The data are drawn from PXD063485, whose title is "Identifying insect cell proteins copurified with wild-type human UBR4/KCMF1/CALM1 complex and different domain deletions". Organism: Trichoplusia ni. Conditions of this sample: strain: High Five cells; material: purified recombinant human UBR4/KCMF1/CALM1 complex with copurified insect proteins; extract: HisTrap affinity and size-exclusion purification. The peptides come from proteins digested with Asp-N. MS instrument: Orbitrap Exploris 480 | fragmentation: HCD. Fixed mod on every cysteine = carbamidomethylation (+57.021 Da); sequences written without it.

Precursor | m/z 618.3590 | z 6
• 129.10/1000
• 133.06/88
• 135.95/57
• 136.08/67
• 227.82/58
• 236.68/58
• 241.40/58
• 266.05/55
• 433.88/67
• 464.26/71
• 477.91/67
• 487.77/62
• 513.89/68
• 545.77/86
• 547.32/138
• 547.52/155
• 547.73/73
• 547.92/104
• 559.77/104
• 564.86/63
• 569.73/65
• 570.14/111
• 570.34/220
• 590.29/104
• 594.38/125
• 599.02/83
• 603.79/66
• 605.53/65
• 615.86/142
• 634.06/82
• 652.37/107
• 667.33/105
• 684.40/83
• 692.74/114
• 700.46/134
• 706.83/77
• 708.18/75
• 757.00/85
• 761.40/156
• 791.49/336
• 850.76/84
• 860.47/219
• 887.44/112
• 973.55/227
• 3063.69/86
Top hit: DRKQQGYGGQSKPIFKKKAKTTKKIVLRLECA
Assignment confidence: low, 60%
Other candidates: none found
Measured neutral mass: 3704.110 Da
What each peak is:
• 129.10/1000 unknown
• 133.06/88 unknown
• 135.95/57 unknown
• 136.08/67 Y immonium
• 227.82/58 unknown
• 236.68/58 unknown
• 241.40/58 unknown
• 266.05/55 unknown
• 433.88/67 unknown
• 464.26/71 unknown
• 477.91/67 unknown
• 487.77/62 unknown
• 513.89/68 unknown
• 545.77/86 unknown
• 547.32/138 unknown
• 547.52/155 unknown
• 547.73/73 unknown
• 547.92/104 unknown
• 559.77/104 b10^2
• 564.86/63 unknown
• 569.73/65 unknown
• 570.14/111 unknown
• 570.34/220 unknown
• 590.29/104 unknown
• 594.38/125 unknown
• 599.02/83 unknown
• 603.79/66 unknown
• 605.53/65 unknown
• 615.86/142 unknown
• 634.06/82 unknown
• 652.37/107 unknown
• 667.33/105 b12^2
• 684.40/83 unknown
• 692.74/114 unknown
• 700.46/134 unknown
• 706.83/77 unknown
• 708.18/75 unknown
• 757.00/85 unknown
• 761.40/156 y6
• 791.49/336 y20^3
• 850.76/84 unknown
• 860.47/219 y7
• 887.44/112 unknown
• 973.55/227 y8
• 3063.69/86 unknown